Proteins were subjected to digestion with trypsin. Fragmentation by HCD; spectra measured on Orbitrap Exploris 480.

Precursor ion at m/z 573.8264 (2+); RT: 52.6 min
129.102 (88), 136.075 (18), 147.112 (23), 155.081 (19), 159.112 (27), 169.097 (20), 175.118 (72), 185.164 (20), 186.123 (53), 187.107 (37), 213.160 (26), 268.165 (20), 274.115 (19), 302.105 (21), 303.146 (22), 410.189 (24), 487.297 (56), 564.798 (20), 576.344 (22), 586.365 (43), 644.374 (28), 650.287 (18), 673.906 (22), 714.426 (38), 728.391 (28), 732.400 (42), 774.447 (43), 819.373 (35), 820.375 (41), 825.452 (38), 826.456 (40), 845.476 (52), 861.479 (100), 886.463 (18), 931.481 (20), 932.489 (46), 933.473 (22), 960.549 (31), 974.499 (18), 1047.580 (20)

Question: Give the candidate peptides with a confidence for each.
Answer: VSVSGTTLQVR, probability 99%

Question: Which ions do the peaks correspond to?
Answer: 159.112 [a2] | 169.097 [b2-H2O] | 175.118 [y1] | 187.107 [b2] | 268.165 [b3-H2O] | 774.447 [y7] | 861.479 [y8] | 960.549 [y9] | 1047.580 [y10]

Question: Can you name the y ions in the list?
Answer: y1, y7, y8, y9 and y10.

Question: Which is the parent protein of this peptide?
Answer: Rieske domain-containing protein (DWZ95_12890, A0A415N7X4, Bacteroides intestinalis), residues 138 to 148; it is shared, with other genes numbering 3.